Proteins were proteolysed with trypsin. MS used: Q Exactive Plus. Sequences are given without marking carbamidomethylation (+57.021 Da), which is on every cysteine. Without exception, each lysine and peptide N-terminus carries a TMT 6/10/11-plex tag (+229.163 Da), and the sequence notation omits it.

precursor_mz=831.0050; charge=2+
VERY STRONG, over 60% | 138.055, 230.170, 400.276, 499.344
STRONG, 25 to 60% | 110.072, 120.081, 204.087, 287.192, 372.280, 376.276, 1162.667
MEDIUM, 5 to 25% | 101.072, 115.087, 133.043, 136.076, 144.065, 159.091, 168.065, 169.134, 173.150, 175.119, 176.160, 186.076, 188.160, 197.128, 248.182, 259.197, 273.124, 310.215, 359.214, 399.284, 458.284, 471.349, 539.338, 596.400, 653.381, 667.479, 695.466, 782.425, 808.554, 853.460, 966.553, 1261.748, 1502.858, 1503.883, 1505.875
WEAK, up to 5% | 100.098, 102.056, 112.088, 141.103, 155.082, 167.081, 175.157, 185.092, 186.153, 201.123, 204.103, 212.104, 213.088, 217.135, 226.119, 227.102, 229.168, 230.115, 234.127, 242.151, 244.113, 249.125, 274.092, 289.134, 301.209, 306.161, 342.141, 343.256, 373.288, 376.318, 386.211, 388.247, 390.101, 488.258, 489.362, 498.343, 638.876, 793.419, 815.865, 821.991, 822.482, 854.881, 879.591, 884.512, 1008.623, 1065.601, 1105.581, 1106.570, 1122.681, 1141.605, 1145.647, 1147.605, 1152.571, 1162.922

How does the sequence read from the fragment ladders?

The neutral mass calculated from the precursor m/z 831.0050 and charge 2+ is 1659.995 Da.

y ladder from the C-terminus, baseline water + proton = 19.018:
y1 376.276: +357.258 = K(+229.16)
y2 539.338: +163.062 = Y
y3 653.381: +114.043 = N
y4 782.425: +129.044 = E
y5 853.460: +71.035 = A
y6 966.553: +113.093 = L/I
y8 1162.667: +196.114 = tentatively P + V, order unknown
y9 1261.748: +99.081 = V
Intact peptide (MH+) less the final y ion: 399.25 = tentatively A + V, or G + L/I, after taking off the terminal +229.16, order unknown

Start at 1.007 (a proton) and follow the b series from the N-terminus:
b1 287.192: +286.185 = G with the terminal +229.16
b2 400.276: +113.084 = L/I
b3 499.344: +99.068 = V
b4 596.400: +97.056 = P
b5 695.466: +99.066 = V
b6 808.554: +113.088 = L/I
b7 879.591: +71.037 = A
b8 1008.623: +129.032 = E
b9 1122.681: +114.058 = N
End of the b ladder to MH+ - H2O: 520.31 = tentatively K(+229.16) + Y, order unknown

Match = GLVPVLAENYK, mass (calc.) = 1659.997 Da. The mass differences alone cannot distinguish L from I.

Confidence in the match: 99%
Marked peaks:
376.276	y1
539.338	y2
653.381	y3
782.425	y4
853.460	y5
966.553	y6
1065.601	y7
1162.667	y8
1261.748	y9
287.192	b1
400.276	b2
499.344	b3
596.400	b4
695.466	b5
808.554	b6
879.591	b7
1008.623	b8
1122.681	b9
1145.647	y8-NH3
259.197	a1
372.280	a2
471.349	a3
821.991	p-H2O^2
822.482	p-NH3^2
169.134	int(VP-CO)
197.128	int(VP)
310.215	int(LVP)
102.056	imm. E
136.076	imm. Y
230.170	whole tag